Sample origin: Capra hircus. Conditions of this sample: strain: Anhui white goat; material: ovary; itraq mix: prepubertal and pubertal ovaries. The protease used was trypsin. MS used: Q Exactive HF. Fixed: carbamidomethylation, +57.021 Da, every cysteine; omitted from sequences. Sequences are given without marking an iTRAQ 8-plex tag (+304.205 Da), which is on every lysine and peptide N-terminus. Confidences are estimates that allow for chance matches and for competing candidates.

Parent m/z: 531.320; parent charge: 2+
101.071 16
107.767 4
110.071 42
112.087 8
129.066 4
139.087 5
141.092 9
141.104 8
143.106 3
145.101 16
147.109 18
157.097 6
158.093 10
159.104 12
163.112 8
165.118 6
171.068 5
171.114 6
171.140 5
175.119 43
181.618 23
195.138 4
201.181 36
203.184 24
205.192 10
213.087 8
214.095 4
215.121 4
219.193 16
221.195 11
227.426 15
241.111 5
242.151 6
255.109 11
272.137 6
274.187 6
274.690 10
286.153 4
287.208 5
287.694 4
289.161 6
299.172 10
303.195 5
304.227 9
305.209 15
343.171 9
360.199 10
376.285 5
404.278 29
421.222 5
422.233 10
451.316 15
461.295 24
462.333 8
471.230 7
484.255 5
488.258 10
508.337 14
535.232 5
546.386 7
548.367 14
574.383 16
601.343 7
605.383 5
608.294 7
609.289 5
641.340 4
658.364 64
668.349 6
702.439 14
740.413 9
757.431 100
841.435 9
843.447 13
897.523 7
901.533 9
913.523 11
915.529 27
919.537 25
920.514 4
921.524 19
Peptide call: VGLQANR
Confidence in the match: 99%
Modifications: only the fixed ones; Calculated monoisotopic mass: 1060.6296 Da; Explained intensity: 30%; Backbone bonds with an ion: 6 of 6; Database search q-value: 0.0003; Measured neutral mass: 1060.625 Da
Peak annotations: 175.119 y1+; 289.161 y2+; 360.199 y3+; 488.258 y4+; 601.343 y5+; 658.364 y6+; 404.278 b1+; 461.295 b2+; 574.383 b3+; 702.439 b4+; 158.093 y1-NH3+; 272.137 y2-NH3+; 343.171 y3-NH3+; 471.230 y4-NH3+; 641.340 y6-NH3+; 376.285 a1+; 546.386 a3+; 299.172 int. GLQ; 101.071 Q immonium; 112.087 R-NH3 immonium